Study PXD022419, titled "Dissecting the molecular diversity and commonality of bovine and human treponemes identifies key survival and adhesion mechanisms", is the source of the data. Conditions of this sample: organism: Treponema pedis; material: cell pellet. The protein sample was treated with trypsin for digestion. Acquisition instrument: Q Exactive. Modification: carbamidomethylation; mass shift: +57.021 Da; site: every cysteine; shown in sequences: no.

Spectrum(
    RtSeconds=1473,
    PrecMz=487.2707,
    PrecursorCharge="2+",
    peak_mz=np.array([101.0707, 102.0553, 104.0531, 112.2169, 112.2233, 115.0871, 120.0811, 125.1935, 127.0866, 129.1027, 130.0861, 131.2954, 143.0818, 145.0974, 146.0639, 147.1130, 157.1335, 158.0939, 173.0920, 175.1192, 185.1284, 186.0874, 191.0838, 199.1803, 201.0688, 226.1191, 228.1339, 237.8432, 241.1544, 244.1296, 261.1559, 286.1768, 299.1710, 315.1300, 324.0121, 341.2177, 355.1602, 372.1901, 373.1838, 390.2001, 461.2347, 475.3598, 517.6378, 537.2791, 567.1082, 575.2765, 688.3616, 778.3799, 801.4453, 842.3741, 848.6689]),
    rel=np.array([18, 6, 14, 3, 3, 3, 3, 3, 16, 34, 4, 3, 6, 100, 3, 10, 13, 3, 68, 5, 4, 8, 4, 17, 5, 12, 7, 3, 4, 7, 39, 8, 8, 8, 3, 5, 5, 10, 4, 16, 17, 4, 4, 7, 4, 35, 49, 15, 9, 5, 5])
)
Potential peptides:
* TAILNAENK | very high
PTMs: none
Monoisotopic mass: 972.5240 Da
Mass error: +2.9 ppm
Bonds covered: 7 of 8
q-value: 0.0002
Source protein: Uncharacterized protein (TPE_2770, S5ZRC1)
Residues: 360-368
Stretches of unproven order: T1-A2
Peak identities: 145.0974 (a2), 173.0920 (b2), 688.3616 (y6), 261.1559 (y2), 575.2765 (y5), 129.1027 (y1-H2O), 461.2347 (y4), 390.2001 (y3), 157.1335 (internal AI-CO), 147.1130 (y1), 372.1901 (y3-H2O), 801.4453 (y7), 299.1710 (internal LNA), 286.1768 (b3), 315.1300 (internal NAE), 186.0874 (internal NA), 228.1339 (internal LN), 244.1296 (y2-NH3), 102.0553 (Imm-E), 341.2177 (internal ILN), 185.1284 (internal AI), 130.0861 (y1-NH3), 158.0939 (internal NA-CO)